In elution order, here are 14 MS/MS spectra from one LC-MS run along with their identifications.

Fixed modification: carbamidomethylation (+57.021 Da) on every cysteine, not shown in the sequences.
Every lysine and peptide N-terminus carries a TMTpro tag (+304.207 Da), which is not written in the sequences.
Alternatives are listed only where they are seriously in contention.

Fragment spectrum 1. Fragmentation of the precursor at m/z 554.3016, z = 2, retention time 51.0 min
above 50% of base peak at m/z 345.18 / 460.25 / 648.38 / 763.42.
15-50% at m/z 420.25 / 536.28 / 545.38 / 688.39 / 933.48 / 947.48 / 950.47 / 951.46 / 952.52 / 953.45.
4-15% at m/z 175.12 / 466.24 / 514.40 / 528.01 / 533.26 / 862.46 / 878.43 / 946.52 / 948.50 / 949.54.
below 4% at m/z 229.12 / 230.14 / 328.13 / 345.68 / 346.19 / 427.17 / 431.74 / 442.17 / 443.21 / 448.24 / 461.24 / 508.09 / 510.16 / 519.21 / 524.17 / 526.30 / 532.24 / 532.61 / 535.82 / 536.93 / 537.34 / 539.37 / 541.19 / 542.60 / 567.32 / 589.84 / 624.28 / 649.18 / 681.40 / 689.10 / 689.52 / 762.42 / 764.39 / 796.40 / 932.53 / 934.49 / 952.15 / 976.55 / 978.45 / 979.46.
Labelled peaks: 175.12 -> y1, 229.12 -> y2-NH3, 345.18 -> y3, 420.25 -> b1, 460.25 -> y4, 461.24 -> y4 iso1, 533.26 -> b2, 545.38 -> precursor-H2O 2+, 648.38 -> b3, 649.18 -> b3 iso1, 688.39 -> y6, 763.42 -> b4, 764.39 -> b4 iso1, 862.46 -> b5, 933.48 -> b6, 934.49 -> b6 iso1
Proposed sequence: DLDDVAR
Probability correct: 99%
Mods: only the fixed ones
Intensity explained: 64%
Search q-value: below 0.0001

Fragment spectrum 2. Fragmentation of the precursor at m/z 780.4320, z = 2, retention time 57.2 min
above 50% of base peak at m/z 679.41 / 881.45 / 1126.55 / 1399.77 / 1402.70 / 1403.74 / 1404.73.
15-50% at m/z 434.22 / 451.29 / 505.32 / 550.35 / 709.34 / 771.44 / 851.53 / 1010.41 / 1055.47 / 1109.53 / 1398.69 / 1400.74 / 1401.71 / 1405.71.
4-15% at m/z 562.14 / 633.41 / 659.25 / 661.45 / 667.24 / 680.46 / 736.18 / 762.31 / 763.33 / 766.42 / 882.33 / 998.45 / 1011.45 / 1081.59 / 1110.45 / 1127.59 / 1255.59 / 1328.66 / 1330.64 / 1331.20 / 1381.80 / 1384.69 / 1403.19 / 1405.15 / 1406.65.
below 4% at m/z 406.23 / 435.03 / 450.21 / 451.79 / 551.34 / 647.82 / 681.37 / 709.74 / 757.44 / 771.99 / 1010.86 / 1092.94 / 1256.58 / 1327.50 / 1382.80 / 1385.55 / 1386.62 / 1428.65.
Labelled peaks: 406.23 -> a1, 434.22 -> b1, 435.03 -> b1 iso1, 451.29 -> y1, 505.32 -> b2, 550.35 -> y2, 551.34 -> y2 iso1, 562.14 -> b3, 661.45 -> y3-H2O, 679.41 -> y3, 680.46 -> y3 iso1, 709.34 -> b4, 766.42 -> b5, 771.44 -> precursor-H2O 2+, 851.53 -> y5, 881.45 -> b6, 882.33 -> b6 iso1, 998.45 -> y6, 1010.41 -> b7, 1055.47 -> y7, 1081.59 -> a8, 1109.53 -> b8, 1110.45 -> b8 iso1, 1126.55 -> y8, 1127.59 -> y8 iso1
Proposed sequence: EAGFGDEVK
Probability correct: 99%
Mods: only the fixed ones
Intensity explained: 50%
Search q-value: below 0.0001

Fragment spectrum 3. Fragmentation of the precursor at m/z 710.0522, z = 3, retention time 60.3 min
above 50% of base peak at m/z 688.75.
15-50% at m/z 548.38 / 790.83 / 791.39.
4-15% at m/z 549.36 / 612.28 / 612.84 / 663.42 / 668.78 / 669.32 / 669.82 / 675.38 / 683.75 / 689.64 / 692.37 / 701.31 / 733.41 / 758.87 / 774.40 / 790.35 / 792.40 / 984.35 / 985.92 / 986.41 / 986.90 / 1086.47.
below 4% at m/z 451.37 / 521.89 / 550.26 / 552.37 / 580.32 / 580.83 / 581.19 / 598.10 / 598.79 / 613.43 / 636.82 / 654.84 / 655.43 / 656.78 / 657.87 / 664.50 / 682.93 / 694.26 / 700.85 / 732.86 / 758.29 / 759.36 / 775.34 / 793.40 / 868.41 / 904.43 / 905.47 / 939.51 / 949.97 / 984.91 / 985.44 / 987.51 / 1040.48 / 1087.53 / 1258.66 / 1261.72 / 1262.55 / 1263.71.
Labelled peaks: 451.37 -> y1, 548.38 -> y2, 549.36 -> y2 iso1, 663.42 -> y3, 664.50 -> y3 iso1, 669.32 -> b10 2+, 790.83 -> b13 2+, 791.39 -> y5, 792.40 -> y5 iso1, 939.51 -> b6
Proposed sequence: ALVYTSDDPAAGDPK
Probability correct: 90%
Next best: TTGVEFM(ox)HIQDPK isolated at M+1 (5%)
Mods: only the fixed ones
Intensity explained: 28%
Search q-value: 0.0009

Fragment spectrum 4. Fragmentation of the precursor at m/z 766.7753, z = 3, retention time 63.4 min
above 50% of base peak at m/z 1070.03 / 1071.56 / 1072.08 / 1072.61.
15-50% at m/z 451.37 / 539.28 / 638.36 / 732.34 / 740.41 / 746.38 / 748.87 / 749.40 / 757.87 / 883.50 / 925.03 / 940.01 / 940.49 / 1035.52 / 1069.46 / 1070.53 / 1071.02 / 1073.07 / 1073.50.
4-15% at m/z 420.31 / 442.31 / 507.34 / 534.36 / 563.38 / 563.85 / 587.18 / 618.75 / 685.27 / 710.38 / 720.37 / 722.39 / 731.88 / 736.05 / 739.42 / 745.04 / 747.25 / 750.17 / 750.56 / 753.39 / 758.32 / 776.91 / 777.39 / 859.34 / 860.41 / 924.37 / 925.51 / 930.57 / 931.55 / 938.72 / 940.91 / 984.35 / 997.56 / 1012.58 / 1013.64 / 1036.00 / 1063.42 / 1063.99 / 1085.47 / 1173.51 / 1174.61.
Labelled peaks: 420.31 -> b1, 442.31 -> y2 2+, 451.37 -> y1, 534.36 -> b2, 563.38 -> y4 2+, 587.18 -> b8 2+, 685.27 -> y6 2+, 720.37 -> y7 2+, 746.38 -> b4, 747.25 -> b4 iso1, 777.39 -> y8 2+, 859.34 -> b5, 883.50 -> y2 or y10 2+, 930.57 -> b6, 940.49 -> y11 2+, 1012.58 -> y3, 1013.64 -> y3 iso1, 1173.51 -> b8
Proposed sequence: DNPDLANEIEKK
Probability correct: 90%
Mods: only the fixed ones
Intensity explained: 18%
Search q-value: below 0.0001

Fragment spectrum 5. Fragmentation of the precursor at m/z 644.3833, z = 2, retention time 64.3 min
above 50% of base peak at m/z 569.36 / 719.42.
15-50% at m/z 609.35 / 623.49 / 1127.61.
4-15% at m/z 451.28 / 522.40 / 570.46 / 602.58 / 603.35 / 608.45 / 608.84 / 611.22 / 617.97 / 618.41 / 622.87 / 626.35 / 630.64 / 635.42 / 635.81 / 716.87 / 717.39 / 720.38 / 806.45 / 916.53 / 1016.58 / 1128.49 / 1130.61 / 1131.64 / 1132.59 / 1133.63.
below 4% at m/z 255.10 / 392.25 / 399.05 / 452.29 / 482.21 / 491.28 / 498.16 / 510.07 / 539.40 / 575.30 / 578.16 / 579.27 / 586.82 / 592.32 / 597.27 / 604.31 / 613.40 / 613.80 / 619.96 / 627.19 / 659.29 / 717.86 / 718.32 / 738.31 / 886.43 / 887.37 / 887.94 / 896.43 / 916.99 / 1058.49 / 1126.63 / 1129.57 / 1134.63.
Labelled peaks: 392.25 -> b1, 491.28 -> b2, 569.36 -> y5, 570.46 -> y5 iso1, 635.42 -> precursor-H2O 2+, 719.42 -> b4, 720.38 -> b4 iso1, 806.45 -> b5, 896.43 -> y8, 1016.58 -> b7
Proposed sequence: SVLDSPIPR
Probability correct: 99%
Mods: only the fixed ones
Intensity explained: 48%
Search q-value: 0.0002

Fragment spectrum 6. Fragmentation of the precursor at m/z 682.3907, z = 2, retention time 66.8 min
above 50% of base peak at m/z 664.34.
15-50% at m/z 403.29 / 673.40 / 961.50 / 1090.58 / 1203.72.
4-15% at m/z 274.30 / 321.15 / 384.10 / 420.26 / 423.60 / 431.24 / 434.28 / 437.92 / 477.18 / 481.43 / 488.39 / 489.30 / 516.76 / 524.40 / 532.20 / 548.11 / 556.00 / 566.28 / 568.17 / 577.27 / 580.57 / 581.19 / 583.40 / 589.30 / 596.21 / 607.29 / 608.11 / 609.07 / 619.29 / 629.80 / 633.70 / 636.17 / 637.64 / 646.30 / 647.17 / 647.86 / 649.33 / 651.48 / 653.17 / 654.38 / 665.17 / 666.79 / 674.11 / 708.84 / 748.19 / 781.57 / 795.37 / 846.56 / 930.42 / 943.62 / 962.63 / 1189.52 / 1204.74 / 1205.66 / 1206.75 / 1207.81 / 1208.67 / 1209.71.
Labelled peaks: 274.30 -> y2, 403.29 -> y3, 434.28 -> b1, 673.40 -> precursor-H2O 2+, 846.56 -> b5, 930.42 -> y8, 943.62 -> b6-H2O, 961.50 -> b6, 962.63 -> b6 iso1, 1090.58 -> b7, 1189.52 -> b8
Proposed sequence: ELTVVDEVR
Probability correct: 98%
Mods: only the fixed ones
Intensity explained: 26%
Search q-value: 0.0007

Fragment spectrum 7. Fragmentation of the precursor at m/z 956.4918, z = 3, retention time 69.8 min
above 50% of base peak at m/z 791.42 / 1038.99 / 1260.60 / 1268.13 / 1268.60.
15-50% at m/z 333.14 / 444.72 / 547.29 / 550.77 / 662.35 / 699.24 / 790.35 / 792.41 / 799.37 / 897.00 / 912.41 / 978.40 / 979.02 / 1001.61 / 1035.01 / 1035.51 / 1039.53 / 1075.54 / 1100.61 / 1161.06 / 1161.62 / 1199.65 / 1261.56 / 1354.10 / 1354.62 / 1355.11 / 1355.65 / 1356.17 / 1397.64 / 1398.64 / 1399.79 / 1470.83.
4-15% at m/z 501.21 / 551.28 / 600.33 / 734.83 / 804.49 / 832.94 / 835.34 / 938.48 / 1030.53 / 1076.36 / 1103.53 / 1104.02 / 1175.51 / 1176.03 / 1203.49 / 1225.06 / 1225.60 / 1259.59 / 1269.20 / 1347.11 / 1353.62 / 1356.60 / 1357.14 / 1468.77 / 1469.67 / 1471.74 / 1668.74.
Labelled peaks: 333.14 -> y3, 501.21 -> b2-NH3 or b7 2+, 547.29 -> y5, 662.35 -> y6, 699.24 -> y12 2+, 734.83 -> y13 2+, 790.35 -> y14-H2O 2+, 791.42 -> b5, 792.41 -> b5 iso1, 799.37 -> y7, 804.49 -> b13 2+, 832.94 -> b14 2+, 835.34 -> y15 2+, 897.00 -> b15 2+, 912.41 -> y8, 978.40 -> b16 2+, 1001.61 -> b7, 1035.01 -> b17 2+, 1038.99 -> y19 2+, 1075.54 -> y9, 1076.36 -> y9 iso1, 1100.61 -> b8, 1104.02 -> b18 2+, 1161.06 -> b19 2+, 1175.51 -> y22 2+, 1199.65 -> b9, 1203.49 -> y10, 1225.60 -> y23 2+, 1260.60 -> y11, 1261.56 -> y11 iso1, 1268.60 -> b21 2+, 1347.11 -> b23 2+, 1397.64 -> y12, 1398.64 -> y12 iso1, 1399.79 -> b11, 1468.77 -> y13, 1469.67 -> y13 iso1, 1470.83 -> b12, 1471.74 -> b12 iso1, 1668.74 -> y15
Proposed sequence: NVGTDPLVVAEAHGQYLHDVDGTR
Probability correct: 99%
Mods: only the fixed ones
Intensity explained: 68%
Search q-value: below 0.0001

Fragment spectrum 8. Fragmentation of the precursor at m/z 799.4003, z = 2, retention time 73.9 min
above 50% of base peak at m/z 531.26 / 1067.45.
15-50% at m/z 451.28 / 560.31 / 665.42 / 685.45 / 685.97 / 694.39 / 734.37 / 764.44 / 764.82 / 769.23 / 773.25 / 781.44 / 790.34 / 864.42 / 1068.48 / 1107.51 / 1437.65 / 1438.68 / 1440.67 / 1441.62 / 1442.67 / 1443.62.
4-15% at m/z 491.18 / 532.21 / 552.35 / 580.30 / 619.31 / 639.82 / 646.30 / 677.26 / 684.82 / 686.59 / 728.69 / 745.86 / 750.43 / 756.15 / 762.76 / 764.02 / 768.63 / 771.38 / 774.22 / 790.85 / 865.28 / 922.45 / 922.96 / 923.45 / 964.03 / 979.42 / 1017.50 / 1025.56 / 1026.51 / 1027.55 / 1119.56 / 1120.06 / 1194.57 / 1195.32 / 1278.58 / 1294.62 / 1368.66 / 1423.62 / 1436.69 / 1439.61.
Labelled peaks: 491.18 -> b1, 531.26 -> y5, 532.21 -> y5 iso1, 619.31 -> b2, 646.30 -> y6, 734.37 -> b3, 790.34 -> precursor-H2O 2+, 864.42 -> y8, 865.28 -> y8 iso1, 979.42 -> y9, 1067.45 -> b6, 1068.48 -> b6 iso1, 1107.51 -> y10, 1294.62 -> b9, 1423.62 -> b10
Proposed sequence: WQDFADGAVER
Probability correct: 99%
Mods: only the fixed ones
Intensity explained: 38%
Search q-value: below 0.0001

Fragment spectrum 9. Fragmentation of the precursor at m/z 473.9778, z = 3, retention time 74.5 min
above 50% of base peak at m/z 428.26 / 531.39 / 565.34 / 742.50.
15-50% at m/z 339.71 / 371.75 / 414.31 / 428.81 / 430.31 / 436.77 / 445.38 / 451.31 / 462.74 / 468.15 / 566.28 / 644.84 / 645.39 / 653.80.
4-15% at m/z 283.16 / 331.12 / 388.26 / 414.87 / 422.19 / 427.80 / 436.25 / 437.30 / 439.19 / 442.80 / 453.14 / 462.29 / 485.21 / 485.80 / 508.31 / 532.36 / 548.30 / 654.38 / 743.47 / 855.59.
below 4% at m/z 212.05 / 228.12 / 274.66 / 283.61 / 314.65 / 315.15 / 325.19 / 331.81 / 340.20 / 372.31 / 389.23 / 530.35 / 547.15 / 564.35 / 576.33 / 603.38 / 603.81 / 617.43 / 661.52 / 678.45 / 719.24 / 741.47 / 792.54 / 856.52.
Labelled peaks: 283.16 -> y2 2+, 339.71 -> y3 2+, 371.75 -> b4 2+, 428.26 -> b5 2+, 445.38 -> y5 2+, 451.31 -> y1, 468.15 -> precursor-H2O 3+, 485.21 -> b6 2+, 531.39 -> b2, 532.36 -> b2 iso1, 548.30 -> y2-NH3, 565.34 -> y2, 566.28 -> y2 iso1, 678.45 -> y3, 742.50 -> b4, 743.47 -> b4 iso1, 792.54 -> y4, 855.59 -> b5, 856.52 -> b5 iso1
Proposed sequence: LLPNINK
Probability correct: 99%
Mods: only the fixed ones
Intensity explained: 61%
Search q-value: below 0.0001

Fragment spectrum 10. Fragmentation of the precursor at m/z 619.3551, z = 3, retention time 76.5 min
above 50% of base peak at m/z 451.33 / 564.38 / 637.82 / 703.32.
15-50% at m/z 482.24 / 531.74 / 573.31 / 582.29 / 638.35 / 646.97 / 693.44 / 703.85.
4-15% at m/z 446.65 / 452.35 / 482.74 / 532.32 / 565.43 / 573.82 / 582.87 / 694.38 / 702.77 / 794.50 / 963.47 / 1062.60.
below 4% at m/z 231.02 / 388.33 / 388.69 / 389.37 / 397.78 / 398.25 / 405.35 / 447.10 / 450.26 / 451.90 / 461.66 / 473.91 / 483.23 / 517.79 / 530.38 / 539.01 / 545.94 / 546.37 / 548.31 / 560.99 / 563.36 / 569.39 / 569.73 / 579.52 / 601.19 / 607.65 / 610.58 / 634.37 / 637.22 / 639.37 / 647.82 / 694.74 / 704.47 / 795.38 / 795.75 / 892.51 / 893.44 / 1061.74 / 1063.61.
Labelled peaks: 397.78 -> y4 2+, 446.65 -> b5 2+, 451.33 -> y1, 482.24 -> b6 2+, 531.74 -> b7 2+, 546.37 -> y2-H2O, 564.38 -> y2, 565.43 -> y2 iso1, 573.31 -> b8-H2O 2+, 582.29 -> b8 2+, 637.82 -> b9-H2O 2+, 646.97 -> b9 2+, 693.44 -> y3, 703.32 -> b10 2+, 794.50 -> y4, 795.38 -> y4 iso1, 893.44 -> y5, 963.47 -> b6, 1062.60 -> b7, 1063.61 -> b7 iso1
Proposed sequence: TEVEEAVTELK
Probability correct: 99%
Mods: only the fixed ones
Intensity explained: 73%
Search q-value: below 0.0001

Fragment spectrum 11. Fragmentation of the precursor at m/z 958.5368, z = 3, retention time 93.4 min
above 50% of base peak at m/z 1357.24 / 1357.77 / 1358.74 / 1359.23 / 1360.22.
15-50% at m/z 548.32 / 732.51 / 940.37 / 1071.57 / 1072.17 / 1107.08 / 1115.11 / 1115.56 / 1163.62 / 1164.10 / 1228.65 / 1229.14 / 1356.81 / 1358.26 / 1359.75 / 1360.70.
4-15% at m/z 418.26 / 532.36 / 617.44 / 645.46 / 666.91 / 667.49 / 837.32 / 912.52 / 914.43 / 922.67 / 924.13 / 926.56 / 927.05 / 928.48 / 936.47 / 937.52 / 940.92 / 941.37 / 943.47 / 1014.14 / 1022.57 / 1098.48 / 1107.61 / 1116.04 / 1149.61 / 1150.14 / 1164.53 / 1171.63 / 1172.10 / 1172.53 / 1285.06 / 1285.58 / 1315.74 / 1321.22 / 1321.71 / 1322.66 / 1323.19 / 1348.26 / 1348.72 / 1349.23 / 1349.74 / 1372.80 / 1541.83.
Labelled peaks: 418.26 -> b1, 532.36 -> b2, 548.32 -> y2, 617.44 -> a3, 645.46 -> b3, 666.91 -> b9 2+, 732.51 -> b4, 926.56 -> b14 2+, 1014.14 -> y16-H2O 2+, 1022.57 -> y7, 1071.57 -> y17 2+, 1107.08 -> b18 2+, 1115.11 -> y18 2+, 1163.62 -> b19 2+, 1171.63 -> y19 2+, 1228.65 -> y20 2+, 1315.74 -> b9-NH3, 1541.83 -> y12
Proposed sequence: LNISPAYLRPGFAFGGSCLPK
Probability correct: 90%
Mods: only the fixed ones
Intensity explained: 23%
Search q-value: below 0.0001

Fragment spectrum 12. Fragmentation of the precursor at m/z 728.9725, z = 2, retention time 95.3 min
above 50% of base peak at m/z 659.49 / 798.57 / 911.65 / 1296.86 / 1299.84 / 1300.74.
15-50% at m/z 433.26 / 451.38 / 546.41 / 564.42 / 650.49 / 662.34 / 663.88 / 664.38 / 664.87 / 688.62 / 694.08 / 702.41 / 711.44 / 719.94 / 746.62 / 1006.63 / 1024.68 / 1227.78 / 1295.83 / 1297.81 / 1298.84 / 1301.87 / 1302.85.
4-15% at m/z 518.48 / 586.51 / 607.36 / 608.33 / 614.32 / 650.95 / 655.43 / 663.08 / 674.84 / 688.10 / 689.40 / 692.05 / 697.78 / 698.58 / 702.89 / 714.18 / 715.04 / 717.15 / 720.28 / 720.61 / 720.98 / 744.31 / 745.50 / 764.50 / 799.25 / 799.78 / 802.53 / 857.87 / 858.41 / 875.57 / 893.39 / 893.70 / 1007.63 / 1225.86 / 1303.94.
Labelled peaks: 433.26 -> b1, 451.38 -> y1, 518.48 -> a2, 546.41 -> b2, 564.42 -> y2, 659.49 -> b3, 711.44 -> y3, 719.94 -> precursor-H2O 2+, 746.62 -> b4, 798.57 -> y4, 875.57 -> b5-H2O, 911.65 -> y5, 1006.63 -> b6, 1024.68 -> y6
Proposed sequence: QLLSFLK
Probability correct: 99%
Mods: only the fixed ones
Intensity explained: 37%
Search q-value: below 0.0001

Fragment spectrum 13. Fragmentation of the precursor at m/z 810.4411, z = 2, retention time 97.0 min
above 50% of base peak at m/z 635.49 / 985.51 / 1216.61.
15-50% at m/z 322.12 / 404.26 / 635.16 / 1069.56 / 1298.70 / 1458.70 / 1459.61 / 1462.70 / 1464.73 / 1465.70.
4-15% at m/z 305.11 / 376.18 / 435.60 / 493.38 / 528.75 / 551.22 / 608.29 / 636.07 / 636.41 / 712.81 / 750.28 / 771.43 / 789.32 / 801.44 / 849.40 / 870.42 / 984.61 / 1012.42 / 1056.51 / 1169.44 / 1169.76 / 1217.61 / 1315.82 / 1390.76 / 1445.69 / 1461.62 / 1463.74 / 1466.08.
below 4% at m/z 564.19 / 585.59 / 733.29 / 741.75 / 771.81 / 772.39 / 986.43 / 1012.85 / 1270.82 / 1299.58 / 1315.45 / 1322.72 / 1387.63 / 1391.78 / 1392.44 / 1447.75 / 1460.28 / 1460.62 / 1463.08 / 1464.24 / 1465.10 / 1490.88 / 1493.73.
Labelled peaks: 305.11 -> y2-NH3, 322.12 -> y2, 404.26 -> b1, 551.22 -> b2, 564.19 -> y4, 608.29 -> b3, 635.49 -> y5, 733.29 -> y6-NH3, 750.28 -> y6, 771.43 -> b4, 801.44 -> precursor-H2O 2+, 849.40 -> y7, 870.42 -> b5, 985.51 -> b6, 986.43 -> b6 iso1, 1012.42 -> y8, 1056.51 -> b7, 1069.56 -> y9, 1169.76 -> b8, 1216.61 -> y10, 1217.61 -> y10 iso1, 1298.70 -> b9, 1299.58 -> b9 iso1, 1445.69 -> b10
Proposed sequence: VFGYVDALEFR
Probability correct: 99%
Mods: only the fixed ones
Intensity explained: 56%
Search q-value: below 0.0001

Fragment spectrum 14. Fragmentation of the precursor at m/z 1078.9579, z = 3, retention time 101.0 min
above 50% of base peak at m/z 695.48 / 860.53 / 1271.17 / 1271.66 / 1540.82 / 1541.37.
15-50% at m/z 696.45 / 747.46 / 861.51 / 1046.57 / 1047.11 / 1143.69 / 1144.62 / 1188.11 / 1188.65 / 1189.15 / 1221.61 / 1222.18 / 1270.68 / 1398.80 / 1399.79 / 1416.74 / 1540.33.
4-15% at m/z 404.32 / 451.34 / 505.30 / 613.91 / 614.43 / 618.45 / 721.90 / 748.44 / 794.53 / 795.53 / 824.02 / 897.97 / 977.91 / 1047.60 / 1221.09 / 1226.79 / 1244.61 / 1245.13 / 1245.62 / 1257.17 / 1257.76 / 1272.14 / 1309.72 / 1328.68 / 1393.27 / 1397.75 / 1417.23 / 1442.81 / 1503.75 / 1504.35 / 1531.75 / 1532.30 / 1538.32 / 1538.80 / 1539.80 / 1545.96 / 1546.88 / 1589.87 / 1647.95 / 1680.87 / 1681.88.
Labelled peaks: 404.32 -> b1, 451.34 -> y1, 505.30 -> b2, 613.91 -> y5 2+, 618.45 -> b3, 695.48 -> y3, 696.45 -> y3 iso1, 721.90 -> b11 2+, 747.46 -> b4, 748.44 -> b4 iso1, 794.53 -> y4, 795.53 -> y4 iso1, 824.02 -> y9 2+, 860.53 -> b5, 861.51 -> b5 iso1, 1047.11 -> y13 2+, 1143.69 -> b8, 1144.62 -> b8 iso1, 1188.65 -> y16 2+, 1221.61 -> b17 2+, 1226.79 -> y5, 1245.13 -> y17 2+, 1271.17 -> b18 2+, 1309.72 -> y18 2+, 1328.68 -> b10, 1393.27 -> b20 2+, 1398.80 -> y7, 1399.79 -> y7 iso1, 1416.74 -> y20 2+, 1545.96 -> y8, 1546.88 -> y8 iso1
Proposed sequence: VTLELPADGQLFTFGDKVPFK
Probability correct: 99%
Mods: only the fixed ones
Intensity explained: 57%
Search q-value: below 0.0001

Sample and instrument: The sample derives from Streptomyces formicae. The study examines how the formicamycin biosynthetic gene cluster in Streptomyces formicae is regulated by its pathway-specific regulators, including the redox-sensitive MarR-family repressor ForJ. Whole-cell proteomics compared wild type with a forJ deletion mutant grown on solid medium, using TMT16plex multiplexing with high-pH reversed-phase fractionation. Conditions of this sample: material: whole-cell biomass; medium: SFM agar; time: 5 days growth. The peptides come from proteins digested with trypsin. Fragment spectra were generated by CID and measured on Orbitrap Eclipse. MS2 resolution: low (0.5 m/z tolerance).